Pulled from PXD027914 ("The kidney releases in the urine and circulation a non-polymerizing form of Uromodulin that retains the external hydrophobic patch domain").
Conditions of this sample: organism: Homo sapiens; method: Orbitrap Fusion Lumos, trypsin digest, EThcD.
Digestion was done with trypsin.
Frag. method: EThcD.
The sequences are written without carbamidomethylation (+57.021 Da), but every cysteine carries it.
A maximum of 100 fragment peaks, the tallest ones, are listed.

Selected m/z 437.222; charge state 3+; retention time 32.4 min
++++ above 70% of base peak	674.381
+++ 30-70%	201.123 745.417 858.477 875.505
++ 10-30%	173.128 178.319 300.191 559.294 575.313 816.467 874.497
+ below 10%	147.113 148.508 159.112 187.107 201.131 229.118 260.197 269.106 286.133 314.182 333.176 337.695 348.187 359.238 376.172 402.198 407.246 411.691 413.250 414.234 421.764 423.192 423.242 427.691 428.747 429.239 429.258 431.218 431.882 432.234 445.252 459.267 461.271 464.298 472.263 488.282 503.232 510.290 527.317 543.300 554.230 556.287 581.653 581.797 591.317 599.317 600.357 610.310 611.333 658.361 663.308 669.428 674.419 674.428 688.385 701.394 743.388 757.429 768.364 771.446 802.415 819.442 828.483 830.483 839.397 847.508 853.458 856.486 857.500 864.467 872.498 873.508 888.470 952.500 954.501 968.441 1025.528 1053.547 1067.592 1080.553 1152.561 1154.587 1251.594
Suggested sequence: MHHMTLAEIAR
Probability correct: 90%
Also possible: none close
Modified residues: none | Chemical formula: C55H92N18O15S2 | Bond coverage: 8 of 10 | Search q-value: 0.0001 | Measured neutral mass: 1308.644 Da | Order taken from the database: T5-L6, I9-A10
Marked peaks:
| m/z | ion |
|---|---|
| 359.238 | y3+ |
| 488.282 | y4+ |
| 472.263 | z4+ |
| 543.300 | z5+ |
| 757.429 | z7+ |
| 888.470 | z8+ |
| 1025.528 | z9+ |
| 581.797 | z10++ |
| 269.106 | b2+ |
| 376.172 | b6++ |
| 411.691 | b7++ |
| 286.133 | c2+ |
| 423.192 | c3+ |
| 554.230 | c4+ |
| 768.364 | c6+ |
| 839.397 | c7+ |
| 968.441 | c8+ |
| 1152.561 | c10+ |
| 431.218 | parent-H2O+++ |